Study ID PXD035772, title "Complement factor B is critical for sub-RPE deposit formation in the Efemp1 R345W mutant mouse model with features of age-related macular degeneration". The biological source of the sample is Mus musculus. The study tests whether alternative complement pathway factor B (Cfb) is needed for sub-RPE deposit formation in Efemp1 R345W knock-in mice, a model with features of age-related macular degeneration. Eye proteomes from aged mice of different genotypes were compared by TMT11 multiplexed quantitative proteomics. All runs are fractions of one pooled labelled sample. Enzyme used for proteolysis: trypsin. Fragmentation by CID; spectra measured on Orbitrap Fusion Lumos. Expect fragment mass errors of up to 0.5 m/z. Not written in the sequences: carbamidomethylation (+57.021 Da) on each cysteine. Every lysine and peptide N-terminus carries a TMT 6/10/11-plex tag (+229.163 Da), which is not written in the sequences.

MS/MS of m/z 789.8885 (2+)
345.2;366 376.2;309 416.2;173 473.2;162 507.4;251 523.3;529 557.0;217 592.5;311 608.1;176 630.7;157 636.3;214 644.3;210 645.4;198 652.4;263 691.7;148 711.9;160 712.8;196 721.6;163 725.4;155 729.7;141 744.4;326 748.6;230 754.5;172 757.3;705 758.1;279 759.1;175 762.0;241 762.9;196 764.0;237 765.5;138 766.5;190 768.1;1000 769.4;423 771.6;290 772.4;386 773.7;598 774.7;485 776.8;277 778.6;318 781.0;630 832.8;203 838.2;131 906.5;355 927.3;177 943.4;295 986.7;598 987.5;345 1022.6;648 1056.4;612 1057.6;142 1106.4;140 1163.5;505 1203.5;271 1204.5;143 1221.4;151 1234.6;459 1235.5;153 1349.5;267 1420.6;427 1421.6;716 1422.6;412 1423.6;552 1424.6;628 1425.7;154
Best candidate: DAGYCMEFK (confidence 0.99)
Modifications: only the fixed ones | Theoretical neutral mass: 1577.7624 Da | Error: +0.0 ppm | Share of listed intensity explained: 27% | Bonds covered: 7 of 8 | Organism: Mus musculus
Marked peaks: 345.2 -> b1; 376.2 -> y1; 416.2 -> b2; 473.2 -> b3; 523.3 -> y2; 636.3 -> b4; 652.4 -> y3; 781.0 -> parent-H2O²⁺; 927.3 -> b6; 943.4 -> y5; 1056.4 -> b7; 1106.4 -> y6; 1163.5 -> y7; 1203.5 -> b8; 1204.5 -> b8+i; 1234.6 -> y8; 1235.5 -> y8+i